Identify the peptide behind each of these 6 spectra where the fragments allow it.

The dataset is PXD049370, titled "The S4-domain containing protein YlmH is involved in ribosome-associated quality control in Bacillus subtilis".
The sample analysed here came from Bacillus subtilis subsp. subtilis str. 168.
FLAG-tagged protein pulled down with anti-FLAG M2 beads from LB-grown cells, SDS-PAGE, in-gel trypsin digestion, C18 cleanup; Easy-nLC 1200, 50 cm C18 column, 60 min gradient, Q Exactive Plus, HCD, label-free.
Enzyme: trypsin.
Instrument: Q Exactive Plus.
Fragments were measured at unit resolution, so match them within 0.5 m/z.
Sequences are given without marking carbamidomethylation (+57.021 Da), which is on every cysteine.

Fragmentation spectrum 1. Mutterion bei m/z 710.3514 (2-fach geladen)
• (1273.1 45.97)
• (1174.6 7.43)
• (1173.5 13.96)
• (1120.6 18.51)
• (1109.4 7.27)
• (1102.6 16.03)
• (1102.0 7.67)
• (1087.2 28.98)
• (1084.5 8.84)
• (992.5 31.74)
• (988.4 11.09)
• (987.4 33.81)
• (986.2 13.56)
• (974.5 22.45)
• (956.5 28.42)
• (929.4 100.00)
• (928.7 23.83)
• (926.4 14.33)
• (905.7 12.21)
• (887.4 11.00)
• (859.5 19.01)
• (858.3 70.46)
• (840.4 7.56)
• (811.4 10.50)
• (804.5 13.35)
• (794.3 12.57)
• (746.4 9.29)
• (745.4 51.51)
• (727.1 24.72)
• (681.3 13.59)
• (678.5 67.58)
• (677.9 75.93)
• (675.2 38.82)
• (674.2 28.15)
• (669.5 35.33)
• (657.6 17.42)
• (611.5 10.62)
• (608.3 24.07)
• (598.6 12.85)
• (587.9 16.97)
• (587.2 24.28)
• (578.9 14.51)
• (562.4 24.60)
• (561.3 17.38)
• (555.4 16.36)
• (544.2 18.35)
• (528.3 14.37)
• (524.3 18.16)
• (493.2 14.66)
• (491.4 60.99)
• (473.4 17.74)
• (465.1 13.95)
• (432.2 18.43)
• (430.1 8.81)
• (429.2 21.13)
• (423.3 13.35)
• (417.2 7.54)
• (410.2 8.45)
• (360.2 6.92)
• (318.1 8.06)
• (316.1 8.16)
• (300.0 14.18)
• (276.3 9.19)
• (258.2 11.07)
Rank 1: (fo)-ASIQSTEIAGTGEK (90%)
Theoretical neutral mass: 1418.6889 Da | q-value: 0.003 | Protein: Methyl-accepting chemotaxis protein McpB (mcpB, P39215) | Position in protein: 431-444
Interpreted peaks:
• (1273.1 45.97) [unassigned]
• (1174.6 7.43) [unassigned]
• (1173.5 13.96) [unassigned]
• (1120.6 18.51) [y11]
• (1109.4 7.27) [unassigned]
• (1102.6 16.03) [unassigned]
• (1102.0 7.67) [unassigned]
• (1087.2 28.98) [unassigned]
• (1084.5 8.84) [unassigned]
• (992.5 31.74) [y10]
• (988.4 11.09) [unassigned]
• (987.4 33.81) [unassigned]
• (986.2 13.56) [b10]
• (974.5 22.45) [y10-18]
• (956.5 28.42) [unassigned]
• (929.4 100.00) [b9]
• (928.7 23.83) [unassigned]
• (926.4 14.33) [unassigned]
• (905.7 12.21) [y9]
• (887.4 11.00) [y9-18]
• (859.5 19.01) [b8 M+1]
• (858.3 70.46) [b8]
• (840.4 7.56) [b8-18]
• (811.4 10.50) [unassigned]
• (804.5 13.35) [y8]
• (794.3 12.57) [unassigned]
• (746.4 9.29) [b7 M+1]
• (745.4 51.51) [b7]
• (727.1 24.72) [unassigned]
• (681.3 13.59) [unassigned]
• (678.5 67.58) [unassigned]
• (677.9 75.93) [unassigned]
• (675.2 38.82) [y7]
• (674.2 28.15) [unassigned]
• (669.5 35.33) [unassigned]
• (657.6 17.42) [unassigned]
• (611.5 10.62) [unassigned]
• (608.3 24.07) [unassigned]
• (598.6 12.85) [unassigned]
• (587.9 16.97) [unassigned]
• (587.2 24.28) [unassigned]
• (578.9 14.51) [unassigned]
• (562.4 24.60) [y6]
• (561.3 17.38) [unassigned]
• (555.4 16.36) [unassigned]
• (544.2 18.35) [y6-18]
• (528.3 14.37) [unassigned]
• (524.3 18.16) [unassigned]
• (493.2 14.66) [unassigned]
• (491.4 60.99) [y5]
• (473.4 17.74) [unassigned]
• (465.1 13.95) [unassigned]
• (432.2 18.43) [unassigned]
• (430.1 8.81) [unassigned]
• (429.2 21.13) [unassigned]
• (423.3 13.35) [unassigned]
• (417.2 7.54) [y4-17]
• (410.2 8.45) [b4-18]
• (360.2 6.92) [unassigned]
• (318.1 8.06) [unassigned]
• (316.1 8.16) [y3-17]
• (300.0 14.18) [b3]
• (276.3 9.19) [y2]
• (258.2 11.07) [y2-18]

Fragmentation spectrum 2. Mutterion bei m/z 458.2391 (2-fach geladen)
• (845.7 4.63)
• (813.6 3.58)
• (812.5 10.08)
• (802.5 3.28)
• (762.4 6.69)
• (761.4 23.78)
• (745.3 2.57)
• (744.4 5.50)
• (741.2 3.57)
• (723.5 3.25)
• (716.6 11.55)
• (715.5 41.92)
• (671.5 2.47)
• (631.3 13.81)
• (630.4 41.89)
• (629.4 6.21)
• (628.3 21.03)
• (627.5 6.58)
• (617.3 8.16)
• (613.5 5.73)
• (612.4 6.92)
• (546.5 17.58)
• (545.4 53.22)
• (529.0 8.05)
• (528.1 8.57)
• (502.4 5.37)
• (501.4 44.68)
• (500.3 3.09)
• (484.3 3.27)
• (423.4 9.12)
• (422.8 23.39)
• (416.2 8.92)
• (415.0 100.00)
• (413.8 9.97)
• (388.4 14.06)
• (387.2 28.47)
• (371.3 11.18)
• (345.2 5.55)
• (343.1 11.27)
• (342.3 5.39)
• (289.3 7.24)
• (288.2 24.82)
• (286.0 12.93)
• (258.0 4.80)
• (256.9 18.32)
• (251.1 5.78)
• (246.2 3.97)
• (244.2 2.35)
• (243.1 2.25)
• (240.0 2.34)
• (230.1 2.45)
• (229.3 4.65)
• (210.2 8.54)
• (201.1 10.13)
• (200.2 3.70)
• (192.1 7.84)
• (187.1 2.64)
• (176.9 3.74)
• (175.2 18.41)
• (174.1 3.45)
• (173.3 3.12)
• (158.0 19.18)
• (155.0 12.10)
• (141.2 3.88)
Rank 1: (+26)-AGMENVLR (90%)
Theoretical neutral mass: 914.4644 Da | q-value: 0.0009 | Protein: DNA integrity scanning protein DisA (disA, P37573) | Position in protein: 29-36
Interpreted peaks:
• (845.7 4.63) [unassigned]
• (813.6 3.58) [unassigned]
• (812.5 10.08) [unassigned]
• (802.5 3.28) [unassigned]
• (762.4 6.69) [y6 M+1]
• (761.4 23.78) [y6]
• (745.3 2.57) [y6-17 M+1]
• (744.4 5.50) [y6-17]
• (741.2 3.57) [unassigned]
• (723.5 3.25) [unassigned]
• (716.6 11.55) [unassigned]
• (715.5 41.92) [unassigned]
• (671.5 2.47) [unassigned]
• (631.3 13.81) [y5 M+1]
• (630.4 41.89) [y5]
• (629.4 6.21) [b6 M+1]
• (628.3 21.03) [b6]
• (627.5 6.58) [unassigned]
• (617.3 8.16) [unassigned]
• (613.5 5.73) [unassigned]
• (612.4 6.92) [y5-18]
• (546.5 17.58) [unassigned]
• (545.4 53.22) [unassigned]
• (529.0 8.05) [unassigned]
• (528.1 8.57) [unassigned]
• (502.4 5.37) [y4 M+1]
• (501.4 44.68) [y4]
• (500.3 3.09) [unassigned]
• (484.3 3.27) [y4-17]
• (423.4 9.12) [unassigned]
• (422.8 23.39) [unassigned]
• (416.2 8.92) [b4 M+1]
• (415.0 100.00) [b4]
• (413.8 9.97) [unassigned]
• (388.4 14.06) [unassigned]
• (387.2 28.47) [y3]
• (371.3 11.18) [unassigned]
• (345.2 5.55) [unassigned]
• (343.1 11.27) [unassigned]
• (342.3 5.39) [unassigned]
• (289.3 7.24) [unassigned]
• (288.2 24.82) [y2]
• (286.0 12.93) [unassigned]
• (258.0 4.80) [unassigned]
• (256.9 18.32) [unassigned]
• (251.1 5.78) [y4^2]
• (246.2 3.97) [unassigned]
• (244.2 2.35) [unassigned]
• (243.1 2.25) [unassigned]
• (240.0 2.34) [unassigned]
• (230.1 2.45) [unassigned]
• (229.3 4.65) [unassigned]
• (210.2 8.54) [unassigned]
• (201.1 10.13) [unassigned]
• (200.2 3.70) [unassigned]
• (192.1 7.84) [unassigned]
• (187.1 2.64) [unassigned]
• (176.9 3.74) [unassigned]
• (175.2 18.41) [y1]
• (174.1 3.45) [unassigned]
• (173.3 3.12) [unassigned]
• (158.0 19.18) [y1-17]
• (155.0 12.10) [b2]
• (141.2 3.88) [unassigned]

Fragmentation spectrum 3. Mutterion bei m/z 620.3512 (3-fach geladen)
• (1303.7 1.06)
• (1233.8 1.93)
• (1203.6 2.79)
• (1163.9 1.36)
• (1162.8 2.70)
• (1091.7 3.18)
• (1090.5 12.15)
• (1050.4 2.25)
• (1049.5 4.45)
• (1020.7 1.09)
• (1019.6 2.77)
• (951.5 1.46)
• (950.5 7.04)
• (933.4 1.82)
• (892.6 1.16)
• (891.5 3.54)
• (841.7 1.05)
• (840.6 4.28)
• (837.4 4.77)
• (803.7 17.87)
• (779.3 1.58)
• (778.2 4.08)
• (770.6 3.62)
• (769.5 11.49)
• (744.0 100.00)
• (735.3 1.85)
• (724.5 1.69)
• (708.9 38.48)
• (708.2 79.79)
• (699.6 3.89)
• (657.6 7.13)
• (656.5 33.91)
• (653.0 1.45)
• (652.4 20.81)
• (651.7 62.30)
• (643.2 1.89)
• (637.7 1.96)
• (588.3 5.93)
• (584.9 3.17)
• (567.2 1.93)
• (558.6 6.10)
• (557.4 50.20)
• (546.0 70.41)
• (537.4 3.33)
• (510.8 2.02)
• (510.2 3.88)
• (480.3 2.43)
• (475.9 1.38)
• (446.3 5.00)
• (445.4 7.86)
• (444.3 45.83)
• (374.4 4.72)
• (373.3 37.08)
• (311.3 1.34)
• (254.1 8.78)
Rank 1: (+26)-INPESPNIQAIVIAPTR (85%); or another sequence or form (15%)
Theoretical neutral mass: 1858.0312 Da | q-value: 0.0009 | Protein: DEAD-box ATP-dependent RNA helicase CshA (cshA, P96614) | Position in protein: 65-81
Interpreted peaks:
• (1303.7 1.06) [unassigned]
• (1233.8 1.93) [unassigned]
• (1203.6 2.79) [b11]
• (1163.9 1.36) [unassigned]
• (1162.8 2.70) [unassigned]
• (1091.7 3.18) [unassigned]
• (1090.5 12.15) [b10]
• (1050.4 2.25) [unassigned]
• (1049.5 4.45) [unassigned]
• (1020.7 1.09) [b9 M+1]
• (1019.6 2.77) [b9]
• (951.5 1.46) [unassigned]
• (950.5 7.04) [unassigned]
• (933.4 1.82) [unassigned]
• (892.6 1.16) [b8 M+1]
• (891.5 3.54) [b8]
• (841.7 1.05) [y8 M+1]
• (840.6 4.28) [y8]
• (837.4 4.77) [unassigned]
• (803.7 17.87) [y15^2]
• (779.3 1.58) [unassigned]
• (778.2 4.08) [unassigned]
• (770.6 3.62) [y7 M+1]
• (769.5 11.49) [y7]
• (744.0 100.00) [b14^2]
• (735.3 1.85) [unassigned]
• (724.5 1.69) [unassigned]
• (708.9 38.48) [unassigned]
• (708.2 79.79) [b13^2]
• (699.6 3.89) [b13-18^2]
• (657.6 7.13) [y6 M+1]
• (656.5 33.91) [y6]
• (653.0 1.45) [unassigned]
• (652.4 20.81) [unassigned]
• (651.7 62.30) [b12^2]
• (643.2 1.89) [unassigned]
• (637.7 1.96) [unassigned]
• (588.3 5.93) [unassigned]
• (584.9 3.17) [unassigned]
• (567.2 1.93) [unassigned]
• (558.6 6.10) [y5 M+1]
• (557.4 50.20) [y5]
• (546.0 70.41) [b10^2]
• (537.4 3.33) [unassigned]
• (510.8 2.02) [unassigned]
• (510.2 3.88) [unassigned]
• (480.3 2.43) [b4]
• (475.9 1.38) [unassigned]
• (446.3 5.00) [unassigned]
• (445.4 7.86) [y4 M+1]
• (444.3 45.83) [y4]
• (374.4 4.72) [y3 M+1]
• (373.3 37.08) [y3]
• (311.3 1.34) [unassigned]
• (254.1 8.78) [b2]

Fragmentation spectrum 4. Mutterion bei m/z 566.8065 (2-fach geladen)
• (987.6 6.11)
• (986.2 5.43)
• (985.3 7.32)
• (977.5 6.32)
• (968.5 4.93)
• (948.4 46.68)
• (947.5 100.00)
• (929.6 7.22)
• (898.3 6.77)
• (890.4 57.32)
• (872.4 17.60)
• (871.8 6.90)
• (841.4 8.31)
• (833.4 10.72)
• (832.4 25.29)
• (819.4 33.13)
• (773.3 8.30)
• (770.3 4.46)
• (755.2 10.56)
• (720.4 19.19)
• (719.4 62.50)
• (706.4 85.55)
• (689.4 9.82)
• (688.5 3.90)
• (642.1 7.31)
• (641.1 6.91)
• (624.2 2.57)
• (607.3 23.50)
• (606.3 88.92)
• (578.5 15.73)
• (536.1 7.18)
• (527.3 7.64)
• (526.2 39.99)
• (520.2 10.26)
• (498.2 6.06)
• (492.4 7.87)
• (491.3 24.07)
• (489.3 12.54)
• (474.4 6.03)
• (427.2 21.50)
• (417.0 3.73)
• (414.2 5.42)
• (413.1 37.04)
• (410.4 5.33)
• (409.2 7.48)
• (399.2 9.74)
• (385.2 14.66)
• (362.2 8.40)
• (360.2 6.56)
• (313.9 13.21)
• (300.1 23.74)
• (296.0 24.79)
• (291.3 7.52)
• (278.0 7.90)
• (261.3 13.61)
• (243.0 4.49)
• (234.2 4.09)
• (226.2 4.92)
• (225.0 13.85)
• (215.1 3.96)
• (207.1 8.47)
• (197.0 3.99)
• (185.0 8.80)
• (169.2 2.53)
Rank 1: (ac)-LSAIQSMVNK (80%); or another sequence or form (20%)
Interpreted peaks:
• (987.6 6.11) [unassigned]
• (986.2 5.43) [unassigned]
• (985.3 7.32) [unassigned]
• (977.5 6.32) [y9]
• (968.5 4.93) [b9-18]
• (948.4 46.68) [unassigned]
• (947.5 100.00) [unassigned]
• (929.6 7.22) [unassigned]
• (898.3 6.77) [unassigned]
• (890.4 57.32) [y8]
• (872.4 17.60) [b8]
• (871.8 6.90) [unassigned]
• (841.4 8.31) [unassigned]
• (833.4 10.72) [unassigned]
• (832.4 25.29) [unassigned]
• (819.4 33.13) [y7]
• (773.3 8.30) [b7]
• (770.3 4.46) [unassigned]
• (755.2 10.56) [unassigned]
• (720.4 19.19) [unassigned]
• (719.4 62.50) [unassigned]
• (706.4 85.55) [y6]
• (689.4 9.82) [unassigned]
• (688.5 3.90) [unassigned]
• (642.1 7.31) [unassigned]
• (641.1 6.91) [unassigned]
• (624.2 2.57) [unassigned]
• (607.3 23.50) [unassigned]
• (606.3 88.92) [unassigned]
• (578.5 15.73) [unassigned]
• (536.1 7.18) [unassigned]
• (527.3 7.64) [unassigned]
• (526.2 39.99) [unassigned]
• (520.2 10.26) [unassigned]
• (498.2 6.06) [unassigned]
• (492.4 7.87) [y4 M+1]
• (491.3 24.07) [y4]
• (489.3 12.54) [y9^2]
• (474.4 6.03) [unassigned]
• (427.2 21.50) [b4]
• (417.0 3.73) [unassigned]
• (414.2 5.42) [unassigned]
• (413.1 37.04) [unassigned]
• (410.4 5.33) [unassigned]
• (409.2 7.48) [b4-18]
• (399.2 9.74) [a4]
• (385.2 14.66) [unassigned]
• (362.2 8.40) [unassigned]
• (360.2 6.56) [y3]
• (313.9 13.21) [unassigned]
• (300.1 23.74) [unassigned]
• (296.0 24.79) [b3-18]
• (291.3 7.52) [unassigned]
• (278.0 7.90) [unassigned]
• (261.3 13.61) [y2]
• (243.0 4.49) [unassigned]
• (234.2 4.09) [unassigned]
• (226.2 4.92) [unassigned]
• (225.0 13.85) [b2-18]
• (215.1 3.96) [a2]
• (207.1 8.47) [unassigned]
• (197.0 3.99) [unassigned]
• (185.0 8.80) [unassigned]
• (169.2 2.53) [unassigned]

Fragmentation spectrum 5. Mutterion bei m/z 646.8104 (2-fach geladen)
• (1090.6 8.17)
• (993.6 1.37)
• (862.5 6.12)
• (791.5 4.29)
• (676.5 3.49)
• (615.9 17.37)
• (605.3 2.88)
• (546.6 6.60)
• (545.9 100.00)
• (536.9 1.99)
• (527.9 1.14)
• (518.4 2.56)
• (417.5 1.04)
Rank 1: TTPMAN(deam)ASTIER (98%)
Theoretical neutral mass: 1291.6078 Da | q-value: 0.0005 | Protein: Large ribosomal subunit protein uL13 (rplM, P70974) | Position in protein: 3-14
Interpreted peaks:
• (1090.6 8.17) [y10]
• (993.6 1.37) [y9]
• (862.5 6.12) [y8]
• (791.5 4.29) [y7]
• (676.5 3.49) [y6]
• (615.9 17.37) [unassigned]
• (605.3 2.88) [y5]
• (546.6 6.60) [unassigned]
• (545.9 100.00) [y10^2]
• (536.9 1.99) [unassigned]
• (527.9 1.14) [unassigned]
• (518.4 2.56) [y4]
• (417.5 1.04) [y3]

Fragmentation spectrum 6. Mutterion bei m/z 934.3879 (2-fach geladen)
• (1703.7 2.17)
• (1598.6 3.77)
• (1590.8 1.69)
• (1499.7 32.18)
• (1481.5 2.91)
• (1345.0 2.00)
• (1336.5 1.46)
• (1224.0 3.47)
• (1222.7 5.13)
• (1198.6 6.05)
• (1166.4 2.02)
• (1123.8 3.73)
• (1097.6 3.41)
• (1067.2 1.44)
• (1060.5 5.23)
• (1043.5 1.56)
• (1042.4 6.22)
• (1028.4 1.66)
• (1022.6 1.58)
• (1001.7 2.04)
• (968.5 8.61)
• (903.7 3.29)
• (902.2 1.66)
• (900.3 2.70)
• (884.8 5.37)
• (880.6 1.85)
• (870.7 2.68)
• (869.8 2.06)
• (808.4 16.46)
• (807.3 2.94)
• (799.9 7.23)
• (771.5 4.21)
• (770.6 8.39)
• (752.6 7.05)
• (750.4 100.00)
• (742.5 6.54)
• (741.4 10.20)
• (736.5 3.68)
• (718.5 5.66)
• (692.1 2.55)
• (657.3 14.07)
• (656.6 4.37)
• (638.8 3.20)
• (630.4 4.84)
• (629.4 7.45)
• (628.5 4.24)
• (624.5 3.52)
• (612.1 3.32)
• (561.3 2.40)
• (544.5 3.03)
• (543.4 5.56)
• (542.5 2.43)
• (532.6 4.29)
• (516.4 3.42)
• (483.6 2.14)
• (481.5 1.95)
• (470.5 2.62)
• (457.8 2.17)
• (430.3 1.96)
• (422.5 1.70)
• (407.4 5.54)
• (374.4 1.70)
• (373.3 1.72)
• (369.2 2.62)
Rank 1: (ac)-LNVPGM(ox)TECPSCGEMK (85%); or another sequence or form (15%)
Theoretical neutral mass: 1866.7620 Da | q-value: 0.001 | Protein: Large ribosomal subunit protein bL32 (rpmF, O34687) | Position in protein: 22-37
Interpreted peaks:
• (1703.7 2.17) [b15-18]
• (1598.6 3.77) [y14]
• (1590.8 1.69) [b14]
• (1499.7 32.18) [y13]
• (1481.5 2.91) [unassigned]
• (1345.0 2.00) [unassigned]
• (1336.5 1.46) [unassigned]
• (1224.0 3.47) [unassigned]
• (1222.7 5.13) [unassigned]
• (1198.6 6.05) [y10]
• (1166.4 2.02) [unassigned]
• (1123.8 3.73) [unassigned]
• (1097.6 3.41) [y9]
• (1067.2 1.44) [unassigned]
• (1060.5 5.23) [b9]
• (1043.5 1.56) [unassigned]
• (1042.4 6.22) [b9-18]
• (1028.4 1.66) [unassigned]
• (1022.6 1.58) [unassigned]
• (1001.7 2.04) [unassigned]
• (968.5 8.61) [y8]
• (903.7 3.29) [unassigned]
• (902.2 1.66) [unassigned]
• (900.3 2.70) [unassigned]
• (884.8 5.37) [unassigned]
• (880.6 1.85) [unassigned]
• (870.7 2.68) [unassigned]
• (869.8 2.06) [unassigned]
• (808.4 16.46) [y7]
• (807.3 2.94) [unassigned]
• (799.9 7.23) [y14^2]
• (771.5 4.21) [b7]
• (770.6 8.39) [unassigned]
• (752.6 7.05) [unassigned]
• (750.4 100.00) [y13^2]
• (742.5 6.54) [unassigned]
• (741.4 10.20) [y13-18^2]
• (736.5 3.68) [unassigned]
• (718.5 5.66) [unassigned]
• (692.1 2.55) [unassigned]
• (657.3 14.07) [unassigned]
• (656.6 4.37) [unassigned]
• (638.8 3.20) [unassigned]
• (630.4 4.84) [unassigned]
• (629.4 7.45) [unassigned]
• (628.5 4.24) [unassigned]
• (624.5 3.52) [unassigned]
• (612.1 3.32) [unassigned]
• (561.3 2.40) [unassigned]
• (544.5 3.03) [unassigned]
• (543.4 5.56) [unassigned]
• (542.5 2.43) [unassigned]
• (532.6 4.29) [unassigned]
• (516.4 3.42) [unassigned]
• (483.6 2.14) [unassigned]
• (481.5 1.95) [unassigned]
• (470.5 2.62) [unassigned]
• (457.8 2.17) [unassigned]
• (430.3 1.96) [unassigned]
• (422.5 1.70) [unassigned]
• (407.4 5.54) [y3]
• (374.4 1.70) [unassigned]
• (373.3 1.72) [unassigned]
• (369.2 2.62) [b3]